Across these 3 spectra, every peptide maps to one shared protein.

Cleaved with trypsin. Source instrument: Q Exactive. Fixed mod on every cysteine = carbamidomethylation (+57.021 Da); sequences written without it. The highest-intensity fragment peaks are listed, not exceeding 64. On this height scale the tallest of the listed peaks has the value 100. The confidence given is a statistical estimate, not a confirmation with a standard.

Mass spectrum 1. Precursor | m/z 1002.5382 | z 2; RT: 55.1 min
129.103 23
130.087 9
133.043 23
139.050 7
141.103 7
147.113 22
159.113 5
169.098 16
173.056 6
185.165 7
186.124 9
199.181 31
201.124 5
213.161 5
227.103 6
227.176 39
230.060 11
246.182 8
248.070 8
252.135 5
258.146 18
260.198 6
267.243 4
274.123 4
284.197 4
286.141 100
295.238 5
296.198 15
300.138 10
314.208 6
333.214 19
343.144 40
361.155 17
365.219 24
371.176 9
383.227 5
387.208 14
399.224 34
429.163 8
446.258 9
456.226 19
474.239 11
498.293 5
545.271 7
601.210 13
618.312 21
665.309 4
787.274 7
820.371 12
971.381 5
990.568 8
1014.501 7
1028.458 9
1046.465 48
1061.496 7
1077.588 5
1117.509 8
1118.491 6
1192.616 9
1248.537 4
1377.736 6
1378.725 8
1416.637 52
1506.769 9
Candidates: {"DGLLVEGKDSPYANVISVK": "confident, 99%"}
Fragment ions: {"129.103": "y1-H2O", "130.087": "y1-NH3", "147.113": "y1", "173.056": "b2", "246.182": "y2", "258.146": "a3", "284.197": "internal GLL", "286.141": "b3", "333.214": "y3", "399.224": "b4", "498.293": "b5", "545.271": "internal PYANV", "990.568": "y9", "1014.501": "b10", "1077.588": "y10", "1192.616": "y11", "1377.736": "y13", "1506.769": "y14"}
Likely co-fragmented peptide: LLCSIPAMAPESDGDGELK [z=2] - b2 227.176, y2 260.198, b3 387.208, y4 446.258, b4 474.239, y6 618.312, y8 820.371, y10 1046.465, y11 1117.509, y12 1248.537, y14 1416.637

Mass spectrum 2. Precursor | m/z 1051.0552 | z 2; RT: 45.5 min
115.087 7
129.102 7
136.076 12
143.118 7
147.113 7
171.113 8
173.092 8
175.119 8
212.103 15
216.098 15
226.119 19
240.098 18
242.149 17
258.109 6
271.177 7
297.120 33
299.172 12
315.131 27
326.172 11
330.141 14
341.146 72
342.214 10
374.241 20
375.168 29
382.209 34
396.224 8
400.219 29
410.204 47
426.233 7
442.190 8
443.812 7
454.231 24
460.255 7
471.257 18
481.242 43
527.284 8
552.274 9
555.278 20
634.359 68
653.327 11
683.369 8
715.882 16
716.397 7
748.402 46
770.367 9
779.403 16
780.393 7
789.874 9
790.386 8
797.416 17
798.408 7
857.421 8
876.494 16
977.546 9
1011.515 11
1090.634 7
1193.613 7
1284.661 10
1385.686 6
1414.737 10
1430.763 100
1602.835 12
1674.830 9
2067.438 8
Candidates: {"EGAGLAATPQDITKNPYNLK": "confident, 99%"}
Fragment ions: {"129.102": "y1-H2O", "136.076": "immonium Y", "143.118": "internal GL-CO", "147.113": "y1", "171.113": "internal GL", "173.092": "internal AT", "212.103": "internal NP", "226.119": "internal PQ", "240.098": "b3-H2O", "242.149": "internal AGL", "258.109": "b3", "297.120": "b4-H2O", "299.172": "internal GAGL", "315.131": "b4", "341.146": "internal PQD", "374.241": "y3", "375.168": "internal NPY", "410.204": "b5-H2O", "454.231": "internal PQDI", "481.242": "b6-H2O", "552.274": "b7-H2O", "555.278": "internal PQDIT", "634.359": "y5", "653.327": "b8-H2O", "683.369": "internal PQDITK", "715.882": "y12 2+", "748.402": "y6", "876.494": "y7", "977.546": "y8", "1090.634": "y9", "1430.763": "y12", "1602.835": "y14"}

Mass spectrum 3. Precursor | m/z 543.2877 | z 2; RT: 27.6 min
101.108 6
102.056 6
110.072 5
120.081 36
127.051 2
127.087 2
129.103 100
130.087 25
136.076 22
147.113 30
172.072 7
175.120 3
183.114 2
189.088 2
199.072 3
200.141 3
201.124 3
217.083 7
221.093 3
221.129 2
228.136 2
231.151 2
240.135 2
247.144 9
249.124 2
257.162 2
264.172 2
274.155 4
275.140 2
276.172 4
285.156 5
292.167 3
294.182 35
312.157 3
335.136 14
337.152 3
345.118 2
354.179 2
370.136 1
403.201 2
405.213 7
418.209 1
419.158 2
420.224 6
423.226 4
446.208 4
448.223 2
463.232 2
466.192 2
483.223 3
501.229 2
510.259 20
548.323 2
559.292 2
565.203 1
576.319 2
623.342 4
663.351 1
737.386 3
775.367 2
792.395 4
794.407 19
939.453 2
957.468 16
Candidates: {"KYGNISEFK": "confident, 99%"}
Fragment ions: {"101.108": "a1", "102.056": "immonium E", "120.081": "immonium F", "129.103": "y1-H2O", "130.087": "y1-NH3", "136.076": "immonium Y", "147.113": "y1", "172.072": "internal GN", "183.114": "internal IS-H2O", "189.088": "internal SE-CO", "199.072": "internal SE-H2O", "200.141": "internal NI-CO", "201.124": "internal IS", "217.083": "internal SE", "221.093": "internal YG", "228.136": "internal NI", "264.172": "a2", "274.155": "b2-H2O", "275.140": "b2-NH3", "276.172": "y2-H2O", "285.156": "internal GNI", "292.167": "b2", "294.182": "y2", "335.136": "internal YGN", "405.213": "y3-H2O", "423.226": "y3", "446.208": "b4-NH3", "448.223": "internal YGNI", "463.232": "b4", "510.259": "y4", "548.323": "a5", "559.292": "b5-NH3", "576.319": "b5", "623.342": "y5", "663.351": "b6", "737.386": "y6", "775.367": "b7-NH3", "792.395": "b7", "794.407": "y7", "939.453": "b8", "957.468": "y8"}

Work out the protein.
Lipoprotein (HMPREF9195_02372, A0AA87NN64, Treponema medium).

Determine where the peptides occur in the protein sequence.
KYGNISEFK (117-125), EGAGLAATPQDITKNPYNLK (156-175), DGLLVEGKDSPYANVISVK (211-229).

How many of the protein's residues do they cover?
Out of 267 residues, 48; that is 18%.